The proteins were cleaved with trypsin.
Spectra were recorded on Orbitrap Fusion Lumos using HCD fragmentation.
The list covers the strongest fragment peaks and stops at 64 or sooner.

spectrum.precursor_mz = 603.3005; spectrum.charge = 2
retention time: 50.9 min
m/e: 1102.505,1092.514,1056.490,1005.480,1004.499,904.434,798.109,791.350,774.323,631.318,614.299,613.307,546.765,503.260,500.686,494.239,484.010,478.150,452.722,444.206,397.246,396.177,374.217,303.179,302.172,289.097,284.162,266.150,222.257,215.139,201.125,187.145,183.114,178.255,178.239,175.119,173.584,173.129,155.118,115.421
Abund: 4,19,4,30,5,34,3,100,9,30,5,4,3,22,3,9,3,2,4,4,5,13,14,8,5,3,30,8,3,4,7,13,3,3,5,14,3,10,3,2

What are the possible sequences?
LSTLC[+57.0215]QEAQR
Estimated probability: 99%
Competing matches: none

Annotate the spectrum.
  175.119 y1
  303.179 y2
  374.217 y3
  503.260 y4
  631.318 y5
  791.350 y6
  396.177 y6²⁺
  904.434 y7
  452.722 y7²⁺
  1005.480 y8
  1092.514 y9
  546.765 y9²⁺
  201.125 b2
  302.172 b3
  613.307 y5-H2O
  614.299 y5-NH3
  774.323 y6-NH3
  444.206 y7-NH3²⁺
  494.239 y8-H2O²⁺
  183.114 b2-H2O
  284.162 b3-H2O
  397.246 b4-H2O
  173.129 a2
  187.145 int. TL-CO
  215.139 int. TL
  289.097 int. C[+57.0215]Q

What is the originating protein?
Uncharacterized protein F07F6.4 (F07F6.4, Q09531), residues 120 to 129.